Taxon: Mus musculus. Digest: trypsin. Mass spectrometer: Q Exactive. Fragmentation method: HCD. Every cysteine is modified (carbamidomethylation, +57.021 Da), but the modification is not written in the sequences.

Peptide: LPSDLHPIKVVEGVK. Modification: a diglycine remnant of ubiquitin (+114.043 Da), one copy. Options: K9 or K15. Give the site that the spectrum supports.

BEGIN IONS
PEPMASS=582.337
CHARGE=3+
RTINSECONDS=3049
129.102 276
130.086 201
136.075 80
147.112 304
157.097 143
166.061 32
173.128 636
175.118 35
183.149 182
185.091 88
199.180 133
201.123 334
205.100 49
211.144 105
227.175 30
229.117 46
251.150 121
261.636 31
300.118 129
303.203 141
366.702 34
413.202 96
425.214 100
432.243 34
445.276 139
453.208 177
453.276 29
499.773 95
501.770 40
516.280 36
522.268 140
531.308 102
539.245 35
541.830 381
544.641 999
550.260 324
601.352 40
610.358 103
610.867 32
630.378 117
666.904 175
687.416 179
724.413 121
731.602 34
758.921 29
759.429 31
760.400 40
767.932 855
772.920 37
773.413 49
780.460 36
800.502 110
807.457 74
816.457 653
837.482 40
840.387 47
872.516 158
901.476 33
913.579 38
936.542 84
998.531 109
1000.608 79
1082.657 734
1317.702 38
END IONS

On the basis of y1 at 147.112, y3 at 303.203 and y6 at 630.378, the site that fits is K9, not K15. LPSDLHPIK[+114.0429]VVEGVK, with K9 as the site.

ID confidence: 0.99
Peak identities:
544.64 → y14 3+
767.93 → y13 2+
1082.66 → y9
816.46 → y14 2+
541.83 → y9 2+
201.12 → internal DL-CO
550.26 → internal PSDLH
147.11 → y1
129.10 → y1-H2O
130.09 → y1-NH3
183.15 → a2
453.21 → internal SDLH
666.90 → y11 2+
872.52 → y7
157.10 → internal GV
303.20 → y3
300.12 → internal PSD
251.15 → internal LH
724.41 → y12 2+
630.38 → y6
211.14 → b2
610.36 → y10 2+
531.31 → y5
413.20 → b4
185.09 → internal PS
807.46 → y14-H2O 2+
229.12 → internal DL
601.35 → y10-H2O 2+
760.40 → b7
780.46 → internal PIK[+114.0429]VVE
432.24 → y4
759.43 → y13-NH3 2+
758.92 → y13-H2O 2+